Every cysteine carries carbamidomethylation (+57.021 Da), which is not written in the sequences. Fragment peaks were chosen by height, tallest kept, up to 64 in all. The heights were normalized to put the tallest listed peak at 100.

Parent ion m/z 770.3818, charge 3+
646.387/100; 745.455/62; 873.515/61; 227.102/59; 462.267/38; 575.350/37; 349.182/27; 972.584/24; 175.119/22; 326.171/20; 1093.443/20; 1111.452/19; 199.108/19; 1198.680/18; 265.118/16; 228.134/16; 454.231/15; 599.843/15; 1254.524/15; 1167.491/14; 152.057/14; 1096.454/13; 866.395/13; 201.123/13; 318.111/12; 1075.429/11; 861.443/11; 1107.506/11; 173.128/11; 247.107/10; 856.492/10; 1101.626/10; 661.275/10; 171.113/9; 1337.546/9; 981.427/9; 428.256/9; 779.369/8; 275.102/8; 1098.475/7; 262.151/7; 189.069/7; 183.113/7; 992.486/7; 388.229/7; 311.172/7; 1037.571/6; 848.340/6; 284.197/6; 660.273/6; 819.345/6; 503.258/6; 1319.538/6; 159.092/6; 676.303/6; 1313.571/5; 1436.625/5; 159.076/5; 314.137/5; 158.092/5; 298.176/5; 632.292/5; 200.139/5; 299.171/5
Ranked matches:
1. EYGTKDGDTGSPEVQVAILSSR, probability 99%
Calculated monoisotopic mass: 2308.1183 Da
Share of listed intensity explained: 76%
Backbone bonds with an ion: 11 of 21
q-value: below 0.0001
Neutral mass: 2308.124 Da
Peaks accounted for: y1 = 175.119 | y2 = 262.151 | y3 = 349.182 | y4 = 462.267 | y5 = 575.350 | y6 = 646.387 | y7 = 745.455 | y8 = 873.515 | y9 = 972.584 | y10 = 1101.626 | y11 = 1198.680 | y11(2+) = 599.843 | b11 = 1111.452 | b13 = 1337.546 | b14 = 1436.625 | y1-17 = 158.092 | y8-17 = 856.492 | y8-18(2+) = 428.256 | b2-18 = 275.102 | b8-18 = 848.340 | b11-18 = 1093.443 | b13-18 = 1319.538 | b13-18(2+) = 660.273 | a2 = 265.118 | internal GT = 159.076 | internal VA = 171.113 | internal LS-28 = 173.128 | internal LS-18 = 183.113 | internal PE-28 = 199.108 | internal VQ-28 = 200.139 | internal LS = 201.123 | internal PE = 227.102 | internal VQ = 228.134 | internal VAI = 284.197 | internal QVA = 299.171 | internal SPE = 314.137 | internal PEV = 326.171 | internal PEVQ = 454.231

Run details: Organisms in this study: Alteromonas macleodii and Ruegeria pomeroyi DSS-3. Experimental condition: strain: DSS-3; material: cells; medium: glucose + acetate. Proteins were subjected to digestion with trypsin. Tandem mass spectra were obtained on Orbitrap Fusion.